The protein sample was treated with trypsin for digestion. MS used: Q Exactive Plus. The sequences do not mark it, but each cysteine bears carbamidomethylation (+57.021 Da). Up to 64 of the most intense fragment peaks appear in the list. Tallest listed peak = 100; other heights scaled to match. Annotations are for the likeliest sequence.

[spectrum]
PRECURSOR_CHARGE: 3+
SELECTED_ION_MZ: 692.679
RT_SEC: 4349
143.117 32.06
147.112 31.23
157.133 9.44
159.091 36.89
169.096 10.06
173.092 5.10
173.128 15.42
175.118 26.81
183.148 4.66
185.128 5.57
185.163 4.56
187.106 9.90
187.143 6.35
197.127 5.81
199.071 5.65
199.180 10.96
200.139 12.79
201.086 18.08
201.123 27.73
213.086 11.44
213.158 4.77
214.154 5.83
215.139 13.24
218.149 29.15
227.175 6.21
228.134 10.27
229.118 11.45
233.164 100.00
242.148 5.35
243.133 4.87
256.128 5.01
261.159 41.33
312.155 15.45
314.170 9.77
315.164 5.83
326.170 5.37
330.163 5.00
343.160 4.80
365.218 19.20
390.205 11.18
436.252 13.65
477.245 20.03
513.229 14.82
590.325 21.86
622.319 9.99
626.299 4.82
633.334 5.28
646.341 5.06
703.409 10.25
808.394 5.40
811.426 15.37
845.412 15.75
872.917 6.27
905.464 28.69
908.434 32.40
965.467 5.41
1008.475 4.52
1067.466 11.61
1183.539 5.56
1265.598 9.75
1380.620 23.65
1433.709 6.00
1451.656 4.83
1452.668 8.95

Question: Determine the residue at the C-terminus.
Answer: That is lysine (K).

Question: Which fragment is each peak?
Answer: y_1 +K = 147.112, y_2 +A = 218.149, y_3 +F = 365.218, y_4 +A = 436.252, y_6 +AD = 622.319, y_7 +W = 808.394, y_10 +PDY = 1183.539, y_14^2 = 872.917, y_15^2 +A = 908.434, b_2 +FL = 261.159, b_16^2 = 965.467, y_2-18 = 200.139, y_2-17 = 201.123, b_10-17^2 = 626.299, a_2 = 233.164, LA-28 internal = 157.133, AE-28 internal = 173.092, LA internal = 185.128, AE internal = 201.086, PD internal = 213.086, EL-28 internal = 215.139, EL internal = 243.133, LAE internal = 314.170, W immonium = 159.091

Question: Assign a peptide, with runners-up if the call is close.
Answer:
#1 FLAELYRPDYWADAFAK, probability 0.99

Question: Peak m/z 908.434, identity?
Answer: Peak m/z 908.434 -> y_15^2: the last 15 residues (AELYRPDYWADAFAK), charge 2+.

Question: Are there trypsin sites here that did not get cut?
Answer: Zero missed sites.

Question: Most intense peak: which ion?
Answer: m/z 233.164 is a_2: the first 2 residues (FL), charge 1+, minus CO.